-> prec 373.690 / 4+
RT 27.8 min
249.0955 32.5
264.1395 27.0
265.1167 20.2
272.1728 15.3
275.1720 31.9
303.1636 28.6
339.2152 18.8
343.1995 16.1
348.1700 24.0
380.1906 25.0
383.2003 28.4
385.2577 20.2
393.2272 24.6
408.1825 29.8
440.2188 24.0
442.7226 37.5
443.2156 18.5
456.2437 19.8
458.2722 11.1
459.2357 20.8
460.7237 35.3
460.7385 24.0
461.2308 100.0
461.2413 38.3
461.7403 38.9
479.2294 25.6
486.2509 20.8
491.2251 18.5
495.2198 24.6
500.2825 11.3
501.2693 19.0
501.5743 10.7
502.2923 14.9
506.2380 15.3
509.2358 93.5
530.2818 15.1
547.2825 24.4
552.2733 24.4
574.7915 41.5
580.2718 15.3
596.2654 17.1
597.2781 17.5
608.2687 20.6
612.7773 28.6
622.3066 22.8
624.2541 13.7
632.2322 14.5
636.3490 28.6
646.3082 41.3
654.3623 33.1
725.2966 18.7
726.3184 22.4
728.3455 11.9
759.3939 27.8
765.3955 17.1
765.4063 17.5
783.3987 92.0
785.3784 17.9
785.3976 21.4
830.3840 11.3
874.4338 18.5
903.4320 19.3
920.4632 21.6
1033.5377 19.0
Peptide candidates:
#1 EITDLHEEIHAGK	98%
Modifications: none; Molecular formula: C64H102N18O23; Intensity explained: 29%; Backbone bonds with an ion: 6 of 12; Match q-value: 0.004; Measured neutral mass: 1490.731 Da; Residues the ladder does not order: E1-T3, E8-H10, A11-K13
Matched peaks: 275.1720 y3, 383.2003 y7-H2O²⁺, 460.7385 y8²⁺, 495.2198 int. DLHE, 509.2358 int. LHEE, 574.7915 y10²⁺, 636.3490 y6-H2O, 654.3623 y6, 765.3955 y7-H2O, 783.3987 y7, 903.4320 y8-NH3, 920.4632 y8, 1033.5377 y9

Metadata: Sampled organism(s): Candidatus Lokiarchaeum ossiferum. The sample: material: formaldehyde-crosslinked cell lysate; treatment: anti-Lokiactin antibody pull-down; extract: immunoprecipitation, on-bead digest. Enzymatic digestion was performed using trypsin. MS/MS acquired on timsTOF HT.